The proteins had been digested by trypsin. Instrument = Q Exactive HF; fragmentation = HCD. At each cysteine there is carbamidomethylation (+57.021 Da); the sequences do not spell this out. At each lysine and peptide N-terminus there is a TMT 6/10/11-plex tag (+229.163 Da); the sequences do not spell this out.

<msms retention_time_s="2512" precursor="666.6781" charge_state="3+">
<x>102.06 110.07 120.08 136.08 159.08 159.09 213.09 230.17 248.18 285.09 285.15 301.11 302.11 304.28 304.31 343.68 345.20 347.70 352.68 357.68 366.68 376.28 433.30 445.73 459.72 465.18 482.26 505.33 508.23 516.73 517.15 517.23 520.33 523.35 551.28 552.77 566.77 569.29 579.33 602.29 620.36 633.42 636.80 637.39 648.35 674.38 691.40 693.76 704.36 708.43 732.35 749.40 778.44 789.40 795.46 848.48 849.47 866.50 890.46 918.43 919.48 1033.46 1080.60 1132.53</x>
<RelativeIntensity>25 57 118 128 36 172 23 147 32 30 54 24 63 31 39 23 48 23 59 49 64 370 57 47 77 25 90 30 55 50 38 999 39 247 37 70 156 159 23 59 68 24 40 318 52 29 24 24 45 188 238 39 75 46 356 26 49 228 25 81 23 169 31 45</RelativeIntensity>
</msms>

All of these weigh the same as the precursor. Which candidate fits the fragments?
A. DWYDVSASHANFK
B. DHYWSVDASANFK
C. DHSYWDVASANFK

Best fit: C

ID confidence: confident, 99%
Fragment annotation: 110.07 = H immonium, 120.08 = F immonium, 136.08 = Y immonium, 159.08 = internal AS, 159.09 = W immonium, 230.17 = cleaved tag, 285.15 = b3^2+, 302.11 = internal WD, 345.20 = b1, 357.68 = b4-18^2+, 366.68 = b4^2+, 376.28 = y1, 459.72 = b5^2+, 465.18 = internal YWD, 482.26 = b2, 508.23 = b6-18^2+, 517.23 = b6^2+, 523.35 = y2, 551.28 = b3-18, 566.77 = b7^2+, 569.29 = b3, 602.29 = b8^2+, 620.36 = y3-17, 636.80 = b9-18^2+, 637.39 = y3, 691.40 = y4-17, 704.36 = a4, 708.43 = y4, 732.35 = b4, 778.44 = y5-17, 795.46 = y5, 848.48 = y6-18, 849.47 = y6-17, 866.50 = y6, 918.43 = b5, 1033.46 = b6, 1080.60 = y8, 1132.53 = b7